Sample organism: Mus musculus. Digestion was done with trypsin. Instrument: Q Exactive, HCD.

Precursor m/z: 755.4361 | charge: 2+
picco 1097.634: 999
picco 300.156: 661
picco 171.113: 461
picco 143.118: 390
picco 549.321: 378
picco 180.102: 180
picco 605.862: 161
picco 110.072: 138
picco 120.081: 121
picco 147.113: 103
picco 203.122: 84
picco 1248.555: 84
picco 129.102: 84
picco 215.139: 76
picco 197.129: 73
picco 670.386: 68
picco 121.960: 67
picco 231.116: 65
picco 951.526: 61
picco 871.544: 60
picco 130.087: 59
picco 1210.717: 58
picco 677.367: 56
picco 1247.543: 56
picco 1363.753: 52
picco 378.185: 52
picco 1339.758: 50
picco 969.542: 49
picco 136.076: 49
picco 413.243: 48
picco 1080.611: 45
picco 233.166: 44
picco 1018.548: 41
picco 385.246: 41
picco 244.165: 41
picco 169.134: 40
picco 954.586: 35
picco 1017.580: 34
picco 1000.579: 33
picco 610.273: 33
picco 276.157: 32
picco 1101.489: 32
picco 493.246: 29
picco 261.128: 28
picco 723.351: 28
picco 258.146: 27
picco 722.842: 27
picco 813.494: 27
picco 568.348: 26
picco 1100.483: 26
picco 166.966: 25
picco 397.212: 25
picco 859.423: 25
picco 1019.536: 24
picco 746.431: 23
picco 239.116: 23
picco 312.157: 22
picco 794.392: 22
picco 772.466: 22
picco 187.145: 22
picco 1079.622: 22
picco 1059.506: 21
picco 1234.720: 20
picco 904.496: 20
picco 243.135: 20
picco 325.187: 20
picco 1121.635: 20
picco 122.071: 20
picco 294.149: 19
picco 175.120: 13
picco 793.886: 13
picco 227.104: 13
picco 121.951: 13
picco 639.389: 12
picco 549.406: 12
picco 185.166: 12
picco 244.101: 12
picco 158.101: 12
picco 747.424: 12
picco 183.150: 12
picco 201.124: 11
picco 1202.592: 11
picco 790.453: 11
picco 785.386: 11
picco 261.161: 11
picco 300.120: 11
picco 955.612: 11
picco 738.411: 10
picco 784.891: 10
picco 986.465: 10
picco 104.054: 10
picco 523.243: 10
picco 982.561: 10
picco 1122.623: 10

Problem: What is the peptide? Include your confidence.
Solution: GIEIPEVRLNLEK
Confidence in the match: 0.99

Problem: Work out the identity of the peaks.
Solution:
147.11 y1
276.16 y2
772.47 y6
871.54 y7
1000.58 y8
1097.63 y9
549.32 y9^2+
1210.72 y10
605.86 y10^2+
1339.76 y11
670.39 y11^2+
171.11 b2
300.16 b3
413.24 b4
738.41 b7
1121.64 b10
1234.72 b11
1363.75 b12
129.10 y1-H2O
130.09 y1-NH3
258.15 y2-H2O
982.56 y8-H2O
1079.62 y9-H2O
1080.61 y9-NH3
143.12 a2
385.25 a4
746.43 p-H2O^2+
215.14 int(IE-CO)
227.10 int(PE)
243.14 int(IE)

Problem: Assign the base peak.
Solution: Identity of m/z 1097.634: y9 - the last 9 residues (PEVRLNLEK), charge 1+.

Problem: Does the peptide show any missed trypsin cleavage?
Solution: 1 altogether: after R8.

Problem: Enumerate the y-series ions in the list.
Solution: y1, y2, y6, y7, y8, y9, y10 and y11.

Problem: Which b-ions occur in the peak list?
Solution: b2, b3, b4, b7, b10, b11 and b12.